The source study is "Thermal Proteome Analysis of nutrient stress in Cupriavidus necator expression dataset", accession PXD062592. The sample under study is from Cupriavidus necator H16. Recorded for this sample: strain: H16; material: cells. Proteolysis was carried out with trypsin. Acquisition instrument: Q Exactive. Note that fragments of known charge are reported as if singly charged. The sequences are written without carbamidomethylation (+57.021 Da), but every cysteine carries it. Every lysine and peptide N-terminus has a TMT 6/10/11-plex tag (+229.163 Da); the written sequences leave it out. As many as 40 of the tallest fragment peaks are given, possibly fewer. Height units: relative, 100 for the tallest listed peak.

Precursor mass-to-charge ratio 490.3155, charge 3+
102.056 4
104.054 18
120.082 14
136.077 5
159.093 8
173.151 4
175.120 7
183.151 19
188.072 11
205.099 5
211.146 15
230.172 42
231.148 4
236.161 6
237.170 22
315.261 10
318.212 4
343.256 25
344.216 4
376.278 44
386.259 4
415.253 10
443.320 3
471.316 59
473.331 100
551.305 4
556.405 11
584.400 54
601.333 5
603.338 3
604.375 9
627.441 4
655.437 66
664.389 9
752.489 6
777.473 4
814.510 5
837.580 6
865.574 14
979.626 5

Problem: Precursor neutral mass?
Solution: Mass (neutral) 1467.925 Da, computed as (m/z − 1.00728) × 3.

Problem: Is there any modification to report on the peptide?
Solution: No modifications to list.

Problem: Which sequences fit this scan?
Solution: IQIAPLMPK
Conf.: near certain

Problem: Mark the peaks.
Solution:
- 104.054: immonium M
- 183.151: int PL-CO
- 211.146: int PL
- 230.172: intact tag
- 237.170: y2^2
- 315.261: a1
- 343.256: b1
- 376.278: y1
- 443.320: a2
- 471.316: b2
- 473.331: y2
- 556.405: a3
- 584.400: b3
- 604.375: y3
- 627.441: a4
- 655.437: b4
- 752.489: b5
- 814.510: y5
- 837.580: a6
- 865.574: b6

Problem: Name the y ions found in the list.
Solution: y1, y2, y3 and y5.

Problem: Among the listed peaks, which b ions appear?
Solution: b1, b2, b3, b4, b5 and b6.

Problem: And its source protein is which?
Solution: Flavocytochrome C (hcaD, Q0K5T8), residues 319 to 327.

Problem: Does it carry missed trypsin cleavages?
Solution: The peptide contains none.